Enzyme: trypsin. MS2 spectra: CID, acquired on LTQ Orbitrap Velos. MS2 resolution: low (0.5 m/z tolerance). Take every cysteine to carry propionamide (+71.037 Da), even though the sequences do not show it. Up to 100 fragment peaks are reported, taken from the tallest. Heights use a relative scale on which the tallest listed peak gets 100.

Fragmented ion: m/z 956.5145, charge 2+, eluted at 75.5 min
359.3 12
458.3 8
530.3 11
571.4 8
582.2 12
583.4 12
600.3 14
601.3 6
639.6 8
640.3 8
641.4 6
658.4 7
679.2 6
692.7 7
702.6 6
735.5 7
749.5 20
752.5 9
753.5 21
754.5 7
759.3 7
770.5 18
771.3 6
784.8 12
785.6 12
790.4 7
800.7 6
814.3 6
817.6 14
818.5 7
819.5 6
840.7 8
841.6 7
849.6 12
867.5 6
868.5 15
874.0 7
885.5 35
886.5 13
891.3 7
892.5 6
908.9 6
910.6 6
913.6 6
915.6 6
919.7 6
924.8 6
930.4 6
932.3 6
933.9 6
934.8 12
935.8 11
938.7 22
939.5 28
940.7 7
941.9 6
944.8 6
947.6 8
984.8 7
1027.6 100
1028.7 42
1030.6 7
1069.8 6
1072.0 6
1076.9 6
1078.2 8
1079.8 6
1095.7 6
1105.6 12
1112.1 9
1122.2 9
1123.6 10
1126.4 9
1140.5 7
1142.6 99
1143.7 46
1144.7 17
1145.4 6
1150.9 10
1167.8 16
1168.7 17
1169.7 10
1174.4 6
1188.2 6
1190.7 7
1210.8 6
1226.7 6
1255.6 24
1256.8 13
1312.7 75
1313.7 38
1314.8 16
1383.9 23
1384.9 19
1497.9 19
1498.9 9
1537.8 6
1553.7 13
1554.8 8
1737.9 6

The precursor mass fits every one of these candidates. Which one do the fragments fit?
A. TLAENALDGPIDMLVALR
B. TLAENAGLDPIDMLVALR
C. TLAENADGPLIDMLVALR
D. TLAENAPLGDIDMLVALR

B = TLAENAGLDPIDMLVALR.

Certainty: high
Fragment matches: y3 at 359.3; y4 at 458.3; y5 at 571.4; b6-18 at 582.2; b6-17 at 583.4; b6 at 600.3; b6 M+1 at 601.3; b7-17 at 640.3; y6 at 702.6; y14^2 at 749.5; b8-18 at 752.5; b8-17 at 753.5; b8-17 M+1 at 754.5; b8 at 770.5; b8 M+1 at 771.3; y7 at 817.6; y7 M+1 at 818.5; y16^2 at 849.6; b9-18 at 867.5; b9 at 885.5; b9 M+1 at 886.5; y8-17 at 913.6; prec-18^2 at 947.6; y9 at 1027.6; y9 M+1 at 1028.7; b11 at 1095.7; y10 at 1142.6; y10 M+1 at 1143.7; b12 at 1210.8; y11 at 1255.6; y11 M+1 at 1256.8; y12 at 1312.7; y12 M+1 at 1313.7; y13 at 1383.9; y13 M+1 at 1384.9; y14 at 1497.9; y14 M+1 at 1498.9; b15 at 1553.7; b15 M+1 at 1554.8; b17 at 1737.9